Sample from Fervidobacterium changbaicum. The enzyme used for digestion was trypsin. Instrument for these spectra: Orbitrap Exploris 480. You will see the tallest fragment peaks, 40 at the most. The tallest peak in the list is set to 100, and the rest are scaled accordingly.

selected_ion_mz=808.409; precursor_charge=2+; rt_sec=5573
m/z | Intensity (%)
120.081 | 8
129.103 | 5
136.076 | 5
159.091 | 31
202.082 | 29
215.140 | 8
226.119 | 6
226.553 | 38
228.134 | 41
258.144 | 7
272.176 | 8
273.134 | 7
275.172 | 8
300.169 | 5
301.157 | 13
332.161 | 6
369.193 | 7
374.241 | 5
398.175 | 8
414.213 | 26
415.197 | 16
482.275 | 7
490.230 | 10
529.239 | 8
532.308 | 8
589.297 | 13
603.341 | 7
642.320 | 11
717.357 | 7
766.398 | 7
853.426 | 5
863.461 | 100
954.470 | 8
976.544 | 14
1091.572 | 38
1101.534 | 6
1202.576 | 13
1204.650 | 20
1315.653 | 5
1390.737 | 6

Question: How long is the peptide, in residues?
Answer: The peptide is 15 residues long.

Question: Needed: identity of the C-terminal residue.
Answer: The residue is lysine (K).

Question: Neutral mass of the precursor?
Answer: That works out to 1614.803 Da: (m/z − 1.00728) × 2.

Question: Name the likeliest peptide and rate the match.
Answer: {"SNVLTFTSGWSAAFK": "99%"}

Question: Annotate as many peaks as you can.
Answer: 159.091 imm W | 202.082 b2 | 1202.576 y11 | 954.470 y9 | 120.081 imm F | 766.398 y7 | 1101.534 y10 | 853.426 y8 | 1315.653 y12 | 129.103 y1-H2O

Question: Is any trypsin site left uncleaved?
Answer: Missed sites: 0.

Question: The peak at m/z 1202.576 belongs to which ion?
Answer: The peak at m/z 1202.576 is the ion y11, which here means the last 11 residues (TFTSGWSAAFK), charge 1+.

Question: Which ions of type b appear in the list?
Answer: b2.

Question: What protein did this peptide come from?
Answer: Thiamine ABC transporter substrate-binding protein (CBS1_09250, A0ABX5QUD6), residues 189 to 203.